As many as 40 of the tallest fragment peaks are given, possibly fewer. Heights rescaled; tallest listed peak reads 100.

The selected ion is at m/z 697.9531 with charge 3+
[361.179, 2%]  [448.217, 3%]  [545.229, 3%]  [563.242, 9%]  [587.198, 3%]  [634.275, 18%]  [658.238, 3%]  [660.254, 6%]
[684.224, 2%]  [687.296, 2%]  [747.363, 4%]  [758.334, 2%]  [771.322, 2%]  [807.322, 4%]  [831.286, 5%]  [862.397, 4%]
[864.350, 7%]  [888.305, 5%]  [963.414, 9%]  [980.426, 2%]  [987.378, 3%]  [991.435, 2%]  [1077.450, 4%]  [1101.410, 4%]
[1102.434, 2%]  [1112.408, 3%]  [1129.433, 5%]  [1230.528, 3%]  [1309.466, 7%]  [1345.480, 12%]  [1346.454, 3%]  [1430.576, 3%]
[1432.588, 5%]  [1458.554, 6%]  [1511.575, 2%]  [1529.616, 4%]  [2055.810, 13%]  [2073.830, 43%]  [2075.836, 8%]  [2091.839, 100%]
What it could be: unknown
Precursor neutral mass: 2090.837 Da

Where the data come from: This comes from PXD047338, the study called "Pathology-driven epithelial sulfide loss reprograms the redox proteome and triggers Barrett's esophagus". Sample: Homo sapiens. Recorded for this sample: material: esophageal biopsy. Protease for the digest: trypsin. Tandem mass spectra were obtained on timsTOF Pro 2.